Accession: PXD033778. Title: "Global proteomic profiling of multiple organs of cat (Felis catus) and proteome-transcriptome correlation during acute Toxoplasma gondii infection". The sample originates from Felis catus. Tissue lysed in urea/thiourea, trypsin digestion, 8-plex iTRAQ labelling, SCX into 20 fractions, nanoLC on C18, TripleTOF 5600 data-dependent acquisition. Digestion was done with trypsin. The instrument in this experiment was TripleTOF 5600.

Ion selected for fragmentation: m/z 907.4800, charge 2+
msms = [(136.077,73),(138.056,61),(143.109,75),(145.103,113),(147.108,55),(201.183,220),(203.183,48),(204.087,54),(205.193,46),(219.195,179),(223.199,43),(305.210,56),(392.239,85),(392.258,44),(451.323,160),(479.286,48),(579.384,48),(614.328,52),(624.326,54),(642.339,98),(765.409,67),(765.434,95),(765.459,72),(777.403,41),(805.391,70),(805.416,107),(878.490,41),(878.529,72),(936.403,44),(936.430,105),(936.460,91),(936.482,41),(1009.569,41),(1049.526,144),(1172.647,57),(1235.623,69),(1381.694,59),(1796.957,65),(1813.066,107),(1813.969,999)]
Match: (itraq8)-SSYYMIGEQK(itraq8) - 99%
PTMs: an iTRAQ 8-plex tag on the N-terminus and an iTRAQ 8-plex tag on K10
Calculated monoisotopic mass: 1812.9541 Da
Mass error: -4.8 ppm
Bonds covered: 7 of 9
Source protein: Nicotinamide N-methyltransferase (NNMT, A0ABI7ZDY4)
Species: Felis catus
Observed mass: 1812.945 Da
Order taken from the database: S2-Y3, G7-E8
Ions assigned:
ion	m/z
y1 +K(itraq8)	451.32
y2 +Q	579.38
y4 +GE	765.43
y5 +I	878.53
y6 +M	1009.57
y7 +Y	1172.65
b1 +(itraq8)-S	392.24
b3 +SY	642.34
b4 +Y	805.42
b5 +M	936.43
b6 +I	1049.53
b3-H2O	624.33
prec	1813.97
imm(Y)	136.08